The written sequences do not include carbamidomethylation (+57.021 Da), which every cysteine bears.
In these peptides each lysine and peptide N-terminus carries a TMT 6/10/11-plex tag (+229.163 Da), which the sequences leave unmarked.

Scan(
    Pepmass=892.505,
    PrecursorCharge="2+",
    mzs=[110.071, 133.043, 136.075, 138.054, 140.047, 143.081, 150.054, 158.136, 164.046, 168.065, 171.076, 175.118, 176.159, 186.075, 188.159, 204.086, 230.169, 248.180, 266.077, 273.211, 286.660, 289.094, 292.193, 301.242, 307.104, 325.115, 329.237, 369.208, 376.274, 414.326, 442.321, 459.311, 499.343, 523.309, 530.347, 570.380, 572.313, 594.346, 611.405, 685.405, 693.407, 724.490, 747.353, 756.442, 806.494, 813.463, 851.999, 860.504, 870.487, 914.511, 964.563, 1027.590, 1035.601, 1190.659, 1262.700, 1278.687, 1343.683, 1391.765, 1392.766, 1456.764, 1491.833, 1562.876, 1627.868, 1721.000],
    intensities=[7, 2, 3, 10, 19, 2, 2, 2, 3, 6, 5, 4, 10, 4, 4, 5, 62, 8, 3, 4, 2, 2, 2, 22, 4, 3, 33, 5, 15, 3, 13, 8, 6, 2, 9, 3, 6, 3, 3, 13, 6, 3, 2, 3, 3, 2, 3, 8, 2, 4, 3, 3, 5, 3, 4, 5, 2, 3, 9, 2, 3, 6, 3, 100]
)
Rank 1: VIGADAGTLYAM[+15.9949]K
Assignment confidence: secure
Modifications: oxidation on M12
Formula: C74[13C]8H136N16[15N]2O23S
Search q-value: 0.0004
Protein: non-specific serine/threonine protein kinase (NEMVEDRAFT_v1g135493, A7SWM6)
Observed mass: 1782.995 Da
Fragment annotation: 376.274 y1 | 523.309 y2 | 594.346 y3 | 870.487 y5 | 329.237 b1 | 442.321 b2 | 499.343 b3 | 570.380 b4 | 685.405 b5 | 756.442 b6 | 813.463 b7 | 914.511 b8 | 1027.590 b9 | 1190.659 b10 | 459.311 y2-CH4SO | 530.347 y3-CH4SO | 693.407 y4-CH4SO | 806.494 y5-CH4SO | 964.563 y7-CH4SO | 1035.601 y8-CH4SO | 1278.687 y11-CH4SO | 1391.765 y12-CH4SO | 301.242 a1 | 414.326 a2 | 860.504 p-CH4SO++ | 136.075 Imm-Y | 230.169 intact tag

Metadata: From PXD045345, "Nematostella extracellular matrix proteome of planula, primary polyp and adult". Organism(s): Nematostella vectensis. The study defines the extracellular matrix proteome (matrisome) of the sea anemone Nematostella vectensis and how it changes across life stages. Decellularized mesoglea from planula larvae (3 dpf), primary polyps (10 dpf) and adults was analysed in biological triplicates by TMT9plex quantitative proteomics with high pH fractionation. Sample details: material: decellularized mesoglea (extracellular matrix). Cleavage enzyme: trypsin. The instrument in this experiment was Q Exactive.